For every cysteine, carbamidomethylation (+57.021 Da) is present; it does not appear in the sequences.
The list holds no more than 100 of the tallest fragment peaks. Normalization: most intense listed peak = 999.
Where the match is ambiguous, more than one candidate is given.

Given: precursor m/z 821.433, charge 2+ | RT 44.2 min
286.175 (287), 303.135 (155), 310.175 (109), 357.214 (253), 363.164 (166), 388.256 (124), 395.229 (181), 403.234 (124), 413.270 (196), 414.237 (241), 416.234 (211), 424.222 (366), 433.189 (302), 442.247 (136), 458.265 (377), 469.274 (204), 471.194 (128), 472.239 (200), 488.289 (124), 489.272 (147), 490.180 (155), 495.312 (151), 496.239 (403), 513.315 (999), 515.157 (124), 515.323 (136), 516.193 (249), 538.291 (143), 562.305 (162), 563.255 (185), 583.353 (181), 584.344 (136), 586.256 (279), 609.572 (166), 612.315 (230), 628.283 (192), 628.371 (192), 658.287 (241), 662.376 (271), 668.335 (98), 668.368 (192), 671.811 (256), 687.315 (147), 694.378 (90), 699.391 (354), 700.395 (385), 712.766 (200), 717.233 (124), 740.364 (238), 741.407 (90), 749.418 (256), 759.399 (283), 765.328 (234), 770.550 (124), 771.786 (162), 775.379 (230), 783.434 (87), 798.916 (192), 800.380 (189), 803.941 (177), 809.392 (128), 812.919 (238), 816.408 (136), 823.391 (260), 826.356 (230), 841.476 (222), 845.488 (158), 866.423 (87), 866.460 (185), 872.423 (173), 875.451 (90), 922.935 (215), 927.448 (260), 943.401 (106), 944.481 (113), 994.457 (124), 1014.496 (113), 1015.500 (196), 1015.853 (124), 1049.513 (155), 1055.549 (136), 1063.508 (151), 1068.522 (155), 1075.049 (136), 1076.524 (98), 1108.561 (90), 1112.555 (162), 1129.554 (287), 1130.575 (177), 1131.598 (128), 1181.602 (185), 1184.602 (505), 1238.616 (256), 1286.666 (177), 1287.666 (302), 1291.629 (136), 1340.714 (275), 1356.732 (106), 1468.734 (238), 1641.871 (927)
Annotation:
y4+ 513.315
y5+ 699.391
y8+ 1014.496
y10+ 1184.602
b3+ 286.175
b4+ 357.214
b5+ 458.265
b7+ 628.371
b9+ 872.423
b11+ 1129.554
p-NH3++ 812.919
Proposed peptides:
* TLAATGLEDAWPIQR - confident, 99%
PTMs: none
Molecular formula: C73H116N20O23
Theoretical neutral mass: 1640.8522 Da
Explained intensity: 18%
Cleavages seen: 7 of 14
Organism: Caulobacter vibrioides
Order not fixed by the main ion series: T1-A3, G6-L7, E8-D9, P12-R15

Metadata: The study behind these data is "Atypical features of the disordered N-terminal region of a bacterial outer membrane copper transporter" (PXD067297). The biological material was derived from Caulobacter vibrioides NA1000. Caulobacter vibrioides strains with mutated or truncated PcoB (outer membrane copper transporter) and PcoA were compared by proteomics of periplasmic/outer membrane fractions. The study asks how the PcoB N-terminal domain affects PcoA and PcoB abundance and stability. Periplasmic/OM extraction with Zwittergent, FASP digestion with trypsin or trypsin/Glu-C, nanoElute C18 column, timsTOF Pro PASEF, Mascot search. Recorded for this sample: strain: NA1000; medium: PYE. Proteins were cut into peptides with trypsin. For these measurements the instrument was timsTOF Pro.